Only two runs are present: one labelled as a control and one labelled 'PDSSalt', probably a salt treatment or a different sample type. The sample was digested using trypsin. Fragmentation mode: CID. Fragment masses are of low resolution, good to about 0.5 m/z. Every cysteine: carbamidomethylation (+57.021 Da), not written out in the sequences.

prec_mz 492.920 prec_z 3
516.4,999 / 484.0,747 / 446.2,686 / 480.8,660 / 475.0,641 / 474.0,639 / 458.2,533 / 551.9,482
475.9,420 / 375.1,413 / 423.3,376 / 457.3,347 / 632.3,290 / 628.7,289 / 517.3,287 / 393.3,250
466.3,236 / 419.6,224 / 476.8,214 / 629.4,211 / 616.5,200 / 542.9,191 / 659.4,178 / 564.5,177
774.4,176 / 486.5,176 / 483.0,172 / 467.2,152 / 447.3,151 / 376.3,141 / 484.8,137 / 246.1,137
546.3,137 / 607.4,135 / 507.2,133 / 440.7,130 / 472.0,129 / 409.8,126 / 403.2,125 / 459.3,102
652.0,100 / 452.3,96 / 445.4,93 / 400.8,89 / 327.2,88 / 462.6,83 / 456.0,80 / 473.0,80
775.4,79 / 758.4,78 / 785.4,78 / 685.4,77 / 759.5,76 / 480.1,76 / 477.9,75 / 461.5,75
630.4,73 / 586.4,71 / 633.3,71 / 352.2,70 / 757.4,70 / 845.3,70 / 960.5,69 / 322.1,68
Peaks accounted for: 246.1 -> y2 | 375.1 -> y3 | 446.2 -> y4 | 517.3 -> y5 | 632.3 -> y6 | 352.2 -> y7++ | 409.8 -> y8++ | 466.3 -> y9++ | 546.3 -> b4 | 659.4 -> b5 | 774.4 -> b6 | 845.3 -> b7 | 423.3 -> b7++ | 960.5 -> b8 | 480.8 -> b8++ | 516.4 -> b9++ | 551.9 -> b10++ | 616.5 -> b11++ | 685.4 -> y7-H2O | 400.8 -> y8-H2O++ | 757.4 -> b6-NH3 | 507.2 -> b9-H2O++ | 542.9 -> b10-H2O++ | 607.4 -> b11-H2O++ | 652.0 -> b12++ or y12-H2O++ | 376.3 -> y3 isotope | 447.3 -> y4 isotope | 633.3 -> y6 isotope | 775.4 -> b6 isotope
Best match: RLEFIDADAAEAR (near certain, 99%)
Modifications: none | Calculated mass: 1475.7369 Da | Intensity explained: 49% | Backbone bonds with an ion: 8 of 12 | Precursor neutral mass: 1475.738 Da | Stretches of unproven order: R1-F4, A12-R13